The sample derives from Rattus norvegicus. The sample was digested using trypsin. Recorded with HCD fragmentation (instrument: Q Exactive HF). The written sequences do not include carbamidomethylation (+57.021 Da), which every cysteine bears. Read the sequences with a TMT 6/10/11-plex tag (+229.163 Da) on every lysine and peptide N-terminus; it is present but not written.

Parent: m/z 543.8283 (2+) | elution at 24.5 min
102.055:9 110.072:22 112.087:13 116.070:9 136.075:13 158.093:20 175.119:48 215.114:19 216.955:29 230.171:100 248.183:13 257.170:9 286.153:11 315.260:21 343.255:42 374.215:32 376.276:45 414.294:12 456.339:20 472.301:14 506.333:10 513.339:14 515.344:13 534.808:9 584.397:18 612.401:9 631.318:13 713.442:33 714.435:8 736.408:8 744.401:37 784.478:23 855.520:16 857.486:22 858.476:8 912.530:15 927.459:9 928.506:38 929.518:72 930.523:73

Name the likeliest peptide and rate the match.
1) LIQEAAGR, probability 99%

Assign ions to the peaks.
175.12: y1; 374.22: y4; 631.32: y6; 744.40: y7; 343.26: b1; 456.34: b2; 584.40: b3; 713.44: b4; 784.48: b5; 855.52: b6; 912.53: b7; 158.09: y1-NH3; 215.11: y2-NH3; 286.15: y3-NH3; 315.26: a1; 102.06: immonium E; 112.09: immonium R-NH3; 230.17: whole tag

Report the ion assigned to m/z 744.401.
Peak at m/z 744.401, assigned y7: the last 7 residues (IQEAAGR), charge 1+.

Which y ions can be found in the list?
y1, y4, y6 and y7.